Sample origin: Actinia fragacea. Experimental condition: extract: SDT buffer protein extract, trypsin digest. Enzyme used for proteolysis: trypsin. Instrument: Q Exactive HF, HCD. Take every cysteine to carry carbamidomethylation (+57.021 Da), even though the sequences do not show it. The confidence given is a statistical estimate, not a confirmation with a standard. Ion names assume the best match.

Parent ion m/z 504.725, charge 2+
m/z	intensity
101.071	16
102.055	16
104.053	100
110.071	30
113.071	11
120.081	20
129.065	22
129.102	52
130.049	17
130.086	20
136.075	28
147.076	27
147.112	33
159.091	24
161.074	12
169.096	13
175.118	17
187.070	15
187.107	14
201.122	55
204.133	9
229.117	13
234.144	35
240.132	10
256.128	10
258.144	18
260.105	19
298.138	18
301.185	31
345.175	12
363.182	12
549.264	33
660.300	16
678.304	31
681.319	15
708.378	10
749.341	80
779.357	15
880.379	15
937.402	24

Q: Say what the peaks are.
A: a2+ 101.071, E immonium 102.055, M immonium 104.053, b2+ 129.065, y1-H2O+ 129.102, y1-NH3+ 130.086, y1+ 147.112, W immonium 159.091, y2+ 234.144, b3+ 260.105, y3-H2O+ 345.175, y3+ 363.182, y4+ 549.264, y5-H2O+ 660.300, y5+ 678.304, y6+ 749.341, y7+ 880.379, y8+ 937.402

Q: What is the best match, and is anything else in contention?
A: AGMAEWESK [99%]

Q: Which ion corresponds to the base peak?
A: m/z 104.053, ion M immonium, the immonium ion of methionine.

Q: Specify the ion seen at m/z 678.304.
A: The signal at m/z 678.304 is annotated y5+: the last 5 residues (EWESK), charge 1+.

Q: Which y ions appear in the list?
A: y1, y2, y3, y4, y5, y6, y7 and y8.

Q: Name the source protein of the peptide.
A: Metalloendopeptidase (LOC116303691, A0A6P8IRY5, Actinia tenebrosa), residues 100 to 108.